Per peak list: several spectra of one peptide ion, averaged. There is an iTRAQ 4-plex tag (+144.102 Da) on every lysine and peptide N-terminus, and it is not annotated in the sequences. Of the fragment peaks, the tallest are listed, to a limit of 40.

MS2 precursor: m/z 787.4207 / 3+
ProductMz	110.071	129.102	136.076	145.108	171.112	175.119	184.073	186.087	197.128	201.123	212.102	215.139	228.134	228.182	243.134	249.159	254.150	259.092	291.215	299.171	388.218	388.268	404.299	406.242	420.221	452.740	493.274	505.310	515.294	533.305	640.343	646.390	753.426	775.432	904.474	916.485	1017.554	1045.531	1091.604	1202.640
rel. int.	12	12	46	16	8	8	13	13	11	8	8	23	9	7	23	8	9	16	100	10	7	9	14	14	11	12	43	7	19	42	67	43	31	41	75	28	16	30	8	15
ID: TSSLIEELGQIEYIFSDK (prob. 0.99)
PTMs: only the fixed ones; Calculated monoisotopic mass: 2359.2402 Da; Share of listed intensity explained: 84%; Bond coverage: 14 of 17; Order not shown by the fragments: T1-S3, G9-Q10
Peak labels:
- immonium Y, 136.076
- intact tag, 145.108
- int LG, 171.112
- int GQ, 186.087
- int SL, 201.123
- int IE-CO, 215.139
- int IE, 243.134
- int EE, 259.092
- y1+, 291.215
- int LGQ, 299.171
- y2+, 406.242
- b3+, 420.221
- y3+, 493.274
- a4+, 505.310
- b4-H2O+, 515.294
- b4+, 533.305
- y4+, 640.343
- b5+, 646.390
- y5+, 753.426
- b6+, 775.432
- b7+, 904.474
- y6+, 916.485
- b8+, 1017.554
- y7+, 1045.531
- b10+, 1202.640

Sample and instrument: The sample was taken from Plasmodium falciparum. Fragmentation: HCD.